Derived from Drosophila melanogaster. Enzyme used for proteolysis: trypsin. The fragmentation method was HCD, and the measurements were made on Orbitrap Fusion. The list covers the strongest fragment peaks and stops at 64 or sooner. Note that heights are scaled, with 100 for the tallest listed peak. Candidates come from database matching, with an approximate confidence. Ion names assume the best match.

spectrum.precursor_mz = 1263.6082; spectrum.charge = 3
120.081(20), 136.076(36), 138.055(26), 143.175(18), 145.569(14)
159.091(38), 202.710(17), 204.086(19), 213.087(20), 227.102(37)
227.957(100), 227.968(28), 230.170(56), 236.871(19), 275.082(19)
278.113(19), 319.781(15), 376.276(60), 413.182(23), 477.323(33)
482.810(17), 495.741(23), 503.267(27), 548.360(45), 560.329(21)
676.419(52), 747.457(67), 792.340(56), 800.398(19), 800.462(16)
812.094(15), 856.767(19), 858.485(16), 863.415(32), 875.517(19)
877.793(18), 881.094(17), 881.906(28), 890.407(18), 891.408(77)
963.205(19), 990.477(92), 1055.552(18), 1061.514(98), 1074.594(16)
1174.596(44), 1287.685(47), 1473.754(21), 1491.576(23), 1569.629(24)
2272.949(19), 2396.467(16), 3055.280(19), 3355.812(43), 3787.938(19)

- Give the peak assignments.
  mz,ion
376.276,y1 +K(tmt)
477.323,y2 +T
548.360,y3 +A
676.419,y4 +Q
747.457,y5 +A
875.517,y6 +Q
1287.685,y9 +PEW
1473.754,y11 +GE
503.267,b3 +(tmt)-SAD
792.340,b5 +EC(cam)
891.408,b6 +V
990.477,b7 +V
1061.514,b8 +A
1174.596,b9 +L
858.485,y6-NH3
863.415,a6
227.102,int EP
275.082,int C(cam)N
278.113,int NY
413.182,int PEW
136.076,immonium Y
159.091,immonium W
230.170,tag ion

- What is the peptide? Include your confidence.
  (tmt)-SADEC(cam)VVALC(cam)NQWYLNYGEPEWQAQATK(tmt) (0.99)

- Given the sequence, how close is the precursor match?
  The calculated m/z comes out at 1263.6078, for an error of +0.3 ppm.

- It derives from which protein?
  leucine--tRNA ligase (LeuRS, Q8MRF8), residues 518 to 545 (not unique: other genes encoding it, 1).